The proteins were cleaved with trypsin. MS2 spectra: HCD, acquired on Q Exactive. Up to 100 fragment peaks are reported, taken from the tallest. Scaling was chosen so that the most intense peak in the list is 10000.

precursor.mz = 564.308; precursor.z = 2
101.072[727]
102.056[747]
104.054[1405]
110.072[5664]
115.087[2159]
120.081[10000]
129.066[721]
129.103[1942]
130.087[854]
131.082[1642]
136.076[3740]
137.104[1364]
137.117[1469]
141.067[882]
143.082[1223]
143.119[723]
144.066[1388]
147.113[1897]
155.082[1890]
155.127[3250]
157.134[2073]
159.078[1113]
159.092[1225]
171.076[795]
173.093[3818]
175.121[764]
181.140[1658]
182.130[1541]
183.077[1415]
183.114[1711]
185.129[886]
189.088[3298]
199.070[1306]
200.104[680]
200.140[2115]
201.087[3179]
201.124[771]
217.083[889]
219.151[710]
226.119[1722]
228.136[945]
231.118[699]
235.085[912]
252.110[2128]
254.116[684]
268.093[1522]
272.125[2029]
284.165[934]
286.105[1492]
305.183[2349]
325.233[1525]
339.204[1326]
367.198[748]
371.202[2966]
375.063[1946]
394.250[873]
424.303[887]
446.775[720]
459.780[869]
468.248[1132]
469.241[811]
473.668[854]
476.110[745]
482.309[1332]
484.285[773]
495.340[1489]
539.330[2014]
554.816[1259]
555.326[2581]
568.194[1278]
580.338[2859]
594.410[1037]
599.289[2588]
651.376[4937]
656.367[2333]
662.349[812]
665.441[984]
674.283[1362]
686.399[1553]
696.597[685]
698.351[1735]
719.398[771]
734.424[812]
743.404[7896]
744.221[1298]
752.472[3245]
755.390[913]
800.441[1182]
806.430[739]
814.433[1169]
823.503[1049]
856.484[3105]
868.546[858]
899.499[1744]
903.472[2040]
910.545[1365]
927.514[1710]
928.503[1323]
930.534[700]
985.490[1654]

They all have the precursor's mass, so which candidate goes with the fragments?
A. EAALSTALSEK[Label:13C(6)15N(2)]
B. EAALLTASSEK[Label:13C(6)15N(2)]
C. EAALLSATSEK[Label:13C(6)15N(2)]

The peptide is EAALSTALSEK[Label:13C(6)15N(2)] (A). Counting the matched b and y ions gives 11 for A, 8 for B and 9 for C.

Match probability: 0.99
Assignments: 102.06 -> a1, 137.12 -> y1-H2O, 155.13 -> y1, 173.09 -> a2, 183.08 -> b2-H2O, 201.09 -> b2, 254.12 -> b3-H2O, 272.13 -> b3, 284.17 -> y2, 367.20 -> b4-H2O, 371.20 -> y3, 484.29 -> y4, 555.33 -> y5, 656.37 -> y6, 743.40 -> y7, 856.48 -> y8, 927.51 -> y9